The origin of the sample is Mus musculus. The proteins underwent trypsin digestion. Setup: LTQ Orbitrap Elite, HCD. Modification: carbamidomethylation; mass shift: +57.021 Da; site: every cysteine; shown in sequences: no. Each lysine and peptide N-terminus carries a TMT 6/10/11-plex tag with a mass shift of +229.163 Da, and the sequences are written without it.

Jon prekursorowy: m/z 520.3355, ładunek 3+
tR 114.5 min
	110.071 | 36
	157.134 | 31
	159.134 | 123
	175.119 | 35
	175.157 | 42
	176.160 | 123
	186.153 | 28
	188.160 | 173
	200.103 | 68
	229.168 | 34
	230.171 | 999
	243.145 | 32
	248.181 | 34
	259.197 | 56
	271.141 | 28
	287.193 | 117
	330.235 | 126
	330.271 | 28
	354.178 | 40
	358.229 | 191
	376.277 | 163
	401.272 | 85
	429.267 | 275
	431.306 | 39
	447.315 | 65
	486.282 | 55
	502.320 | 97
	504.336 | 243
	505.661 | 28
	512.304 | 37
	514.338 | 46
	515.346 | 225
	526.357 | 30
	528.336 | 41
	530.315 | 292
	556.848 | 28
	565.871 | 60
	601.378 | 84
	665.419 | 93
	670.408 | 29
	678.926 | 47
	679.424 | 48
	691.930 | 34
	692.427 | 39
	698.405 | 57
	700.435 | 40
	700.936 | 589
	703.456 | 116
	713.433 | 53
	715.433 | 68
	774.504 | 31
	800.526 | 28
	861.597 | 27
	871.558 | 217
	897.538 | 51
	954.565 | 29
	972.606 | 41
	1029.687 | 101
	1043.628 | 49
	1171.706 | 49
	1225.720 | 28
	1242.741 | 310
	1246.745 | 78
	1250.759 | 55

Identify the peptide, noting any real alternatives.
GAATPAKGAK - 0.99

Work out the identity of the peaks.
376.28 = y1+, 447.32 = y2+, 504.34 = y3+, 861.60 = y4+, 431.31 = y4++, 1029.69 = y6+, 515.35 = y6++, 565.87 = y7++, 287.19 = b1+, 358.23 = b2+, 429.27 = b3+, 530.32 = b4+, 698.41 = b6+, 528.34 = b7++, 556.85 = b8++, 512.30 = b4-H2O+, 259.20 = a1+, 330.24 = a2+, 401.27 = a3+, 502.32 = a4+, 670.41 = a6+, 526.36 = int. PAK, 230.17 = intact tag

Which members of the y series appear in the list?
y1, y2, y3, y4, y6 and y7.

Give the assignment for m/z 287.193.
At m/z 287.193: b1+, corresponding to the first residue (G), charge 1+.